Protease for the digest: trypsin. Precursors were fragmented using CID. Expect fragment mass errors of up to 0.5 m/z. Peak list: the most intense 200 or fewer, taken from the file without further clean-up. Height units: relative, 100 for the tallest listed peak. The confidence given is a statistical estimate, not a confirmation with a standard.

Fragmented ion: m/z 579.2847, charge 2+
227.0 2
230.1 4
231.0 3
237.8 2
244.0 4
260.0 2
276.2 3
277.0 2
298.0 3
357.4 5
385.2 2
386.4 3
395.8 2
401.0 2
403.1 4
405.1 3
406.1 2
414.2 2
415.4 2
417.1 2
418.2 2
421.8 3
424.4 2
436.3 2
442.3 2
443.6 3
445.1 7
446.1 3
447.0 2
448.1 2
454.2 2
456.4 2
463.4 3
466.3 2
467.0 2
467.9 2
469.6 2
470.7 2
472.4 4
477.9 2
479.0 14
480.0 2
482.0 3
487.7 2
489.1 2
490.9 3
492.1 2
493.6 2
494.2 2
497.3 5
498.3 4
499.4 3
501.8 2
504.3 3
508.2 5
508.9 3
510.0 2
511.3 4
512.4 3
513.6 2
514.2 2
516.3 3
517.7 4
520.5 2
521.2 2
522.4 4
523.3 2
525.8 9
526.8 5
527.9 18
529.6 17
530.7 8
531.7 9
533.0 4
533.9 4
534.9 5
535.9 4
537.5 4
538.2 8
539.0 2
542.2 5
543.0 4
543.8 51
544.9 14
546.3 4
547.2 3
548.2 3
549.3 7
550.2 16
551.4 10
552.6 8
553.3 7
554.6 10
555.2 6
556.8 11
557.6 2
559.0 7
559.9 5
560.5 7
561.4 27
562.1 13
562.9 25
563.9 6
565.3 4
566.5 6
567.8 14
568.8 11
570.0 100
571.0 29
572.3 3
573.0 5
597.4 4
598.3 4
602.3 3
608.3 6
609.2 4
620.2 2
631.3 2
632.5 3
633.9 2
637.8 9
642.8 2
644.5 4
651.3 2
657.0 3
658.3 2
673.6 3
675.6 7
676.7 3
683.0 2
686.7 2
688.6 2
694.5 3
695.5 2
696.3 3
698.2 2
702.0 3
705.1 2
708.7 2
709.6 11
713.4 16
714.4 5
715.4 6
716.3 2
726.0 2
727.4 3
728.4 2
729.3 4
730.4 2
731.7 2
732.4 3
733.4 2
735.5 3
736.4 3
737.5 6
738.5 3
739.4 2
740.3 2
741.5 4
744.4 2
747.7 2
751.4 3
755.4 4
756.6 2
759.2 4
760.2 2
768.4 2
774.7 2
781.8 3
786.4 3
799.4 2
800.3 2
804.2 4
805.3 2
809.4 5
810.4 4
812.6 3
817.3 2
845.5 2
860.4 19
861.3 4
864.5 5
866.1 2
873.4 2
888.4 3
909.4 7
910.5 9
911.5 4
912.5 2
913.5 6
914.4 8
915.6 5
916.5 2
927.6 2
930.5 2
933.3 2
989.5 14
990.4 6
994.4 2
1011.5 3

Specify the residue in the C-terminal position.
That is lysine (K).

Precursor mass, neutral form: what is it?
(m/z − 1.00728) × 2 = 1156.555 Da.

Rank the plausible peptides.
1. APEFYFQQK: high

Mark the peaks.
parent-H2O^2 570.0 | y8^2 543.8 | y6 860.4 | y4 550.2 | y5 713.4 | y7 989.5 | b5 608.3 | y7+i 990.4 | y5+i 714.4 | y6+i 861.3 | b6 755.4 | b8 1011.5 | b6+i 756.6

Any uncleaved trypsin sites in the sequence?
No site was missed.